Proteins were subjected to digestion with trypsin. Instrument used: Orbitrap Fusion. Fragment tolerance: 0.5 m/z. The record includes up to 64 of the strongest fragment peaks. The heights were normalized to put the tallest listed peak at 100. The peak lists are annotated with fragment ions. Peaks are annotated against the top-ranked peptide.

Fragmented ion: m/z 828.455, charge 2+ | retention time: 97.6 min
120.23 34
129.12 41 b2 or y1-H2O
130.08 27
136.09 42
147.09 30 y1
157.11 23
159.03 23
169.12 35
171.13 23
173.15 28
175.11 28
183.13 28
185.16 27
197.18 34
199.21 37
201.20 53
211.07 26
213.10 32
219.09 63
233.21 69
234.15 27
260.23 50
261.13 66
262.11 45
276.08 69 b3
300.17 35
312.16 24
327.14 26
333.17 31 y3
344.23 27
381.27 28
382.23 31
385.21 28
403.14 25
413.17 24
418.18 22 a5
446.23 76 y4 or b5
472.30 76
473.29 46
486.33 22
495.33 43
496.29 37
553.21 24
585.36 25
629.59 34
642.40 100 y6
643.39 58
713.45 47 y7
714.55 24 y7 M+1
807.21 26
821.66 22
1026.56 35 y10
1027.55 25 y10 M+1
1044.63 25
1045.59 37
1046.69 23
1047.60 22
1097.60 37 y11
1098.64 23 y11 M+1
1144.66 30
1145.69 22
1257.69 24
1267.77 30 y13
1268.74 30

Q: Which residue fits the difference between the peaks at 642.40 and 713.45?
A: The gap equals 71.05 and corresponds to alanine (A), which has a residue mass of 71.04.

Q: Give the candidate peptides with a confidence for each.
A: AGM(+15.99)IGLAEALAPVLADK
Est. probability: 99%

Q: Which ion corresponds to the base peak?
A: m/z 642.40: y6, the last 6 residues (PVLADK), charge 1+.

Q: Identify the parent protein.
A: 3-oxoacyl-acyl-carrier protein reductase FabG4 (fabG4, I7G1P3), residues 361 to 377.

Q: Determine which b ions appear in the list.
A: b3.

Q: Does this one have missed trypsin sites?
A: No missed cleavages.